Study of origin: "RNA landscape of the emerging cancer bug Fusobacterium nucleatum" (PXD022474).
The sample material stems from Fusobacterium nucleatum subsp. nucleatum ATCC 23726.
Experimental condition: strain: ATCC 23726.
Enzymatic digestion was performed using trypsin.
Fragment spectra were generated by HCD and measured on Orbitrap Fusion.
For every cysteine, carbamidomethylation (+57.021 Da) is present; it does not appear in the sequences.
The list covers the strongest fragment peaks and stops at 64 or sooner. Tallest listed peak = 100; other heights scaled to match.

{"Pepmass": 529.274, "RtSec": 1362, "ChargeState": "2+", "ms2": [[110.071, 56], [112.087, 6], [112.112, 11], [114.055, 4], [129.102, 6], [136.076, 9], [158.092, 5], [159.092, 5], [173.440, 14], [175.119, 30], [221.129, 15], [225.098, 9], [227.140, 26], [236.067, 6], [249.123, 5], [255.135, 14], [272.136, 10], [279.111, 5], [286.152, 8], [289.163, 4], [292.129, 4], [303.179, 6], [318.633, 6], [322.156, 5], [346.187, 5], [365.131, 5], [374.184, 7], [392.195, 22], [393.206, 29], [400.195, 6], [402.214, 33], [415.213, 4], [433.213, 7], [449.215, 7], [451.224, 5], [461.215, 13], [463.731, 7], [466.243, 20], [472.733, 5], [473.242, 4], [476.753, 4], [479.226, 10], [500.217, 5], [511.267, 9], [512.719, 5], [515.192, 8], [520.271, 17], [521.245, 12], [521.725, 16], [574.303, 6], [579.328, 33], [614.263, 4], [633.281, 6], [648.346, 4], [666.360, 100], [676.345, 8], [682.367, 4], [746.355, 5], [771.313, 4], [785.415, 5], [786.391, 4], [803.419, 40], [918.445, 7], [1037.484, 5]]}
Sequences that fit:
- (+26)-LDHSLYQR - 0.90
Modifications: an acetaldehyde adduct on the N-terminus | Calculated mass: 1056.5352 Da | Backbone bonds with an ion: 7 of 7 | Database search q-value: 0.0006 | Protein match: UDP-4-keto-6-deoxy-N-acetylglucosamine 4-aminotransferase (pseC, D5RFF7) | Position in protein: 255-262 | Order not shown by the fragments: none
Annotated peaks: y5 (666.360), imm. H (110.071), y6 (803.419), y4 (579.328), y6++ (402.214), y1 (175.119), y6-H2O++ (393.206), a2 (227.140), b3 (392.195), y3 (466.243), precursor-H2O++ (520.271), b2 (255.135), b4-H2O (461.215), a1 (112.112), b4 (479.226), imm. Y (136.076), internal HS (225.098), y2-NH3 (286.152), y7 (918.445), b3-H2O (374.184), y3-NH3 (449.215), b7-H2O++ (433.213), y2 (303.179), b5-H2O (574.303), imm. R-NH3 (112.087), y1-NH3 (158.092), y6-H2O (785.415), y6-NH3 (786.391), internal YQ (292.129), y5-H2O (648.346)